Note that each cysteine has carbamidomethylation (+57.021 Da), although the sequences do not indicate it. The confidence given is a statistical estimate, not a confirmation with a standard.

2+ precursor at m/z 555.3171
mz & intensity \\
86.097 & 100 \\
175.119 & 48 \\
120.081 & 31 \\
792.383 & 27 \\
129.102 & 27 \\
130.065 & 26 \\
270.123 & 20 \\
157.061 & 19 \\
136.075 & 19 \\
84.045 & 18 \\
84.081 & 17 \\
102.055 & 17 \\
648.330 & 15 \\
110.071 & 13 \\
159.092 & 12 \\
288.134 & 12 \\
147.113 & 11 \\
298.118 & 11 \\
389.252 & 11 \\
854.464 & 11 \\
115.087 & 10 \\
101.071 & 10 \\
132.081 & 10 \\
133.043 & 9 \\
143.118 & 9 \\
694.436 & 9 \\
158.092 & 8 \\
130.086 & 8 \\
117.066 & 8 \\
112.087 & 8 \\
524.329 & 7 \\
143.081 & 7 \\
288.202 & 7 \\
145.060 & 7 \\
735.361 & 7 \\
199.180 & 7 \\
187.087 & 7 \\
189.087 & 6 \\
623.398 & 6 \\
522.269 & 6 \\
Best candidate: AALCAVHVIR
Match confidence: 0.99
Other contenders: none
Mods: only the fixed ones
Chemical formula: C48H84N16O12S
Mass error: +1.9 ppm
Cleavages seen: 7 of 9
Taxon: Homo sapiens
Measured neutral mass: 1108.620 Da
Fragment ions: 86.097 = imm L/I; 110.071 = imm H; 112.087 = imm R-NH3; 115.087 = a2; 133.043 = imm C(cam); 143.081 = b2; 158.092 = y1-NH3; 175.119 = y1; 288.202 = y2; 524.329 = y4; 623.398 = y5; 694.436 = y6; 854.464 = y7
Further peaks fit a co-eluting peptide: EWGSGSDTLR (2+), giving 389.252 = y3; 648.330 = y6; 735.361 = y7; 792.383 = y8

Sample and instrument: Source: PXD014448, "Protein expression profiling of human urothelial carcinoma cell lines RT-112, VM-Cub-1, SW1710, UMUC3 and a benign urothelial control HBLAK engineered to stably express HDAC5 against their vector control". organism=Homo sapiens. The proteins underwent trypsin digestion. Spectra from Q Exactive, fragmentation method HCD.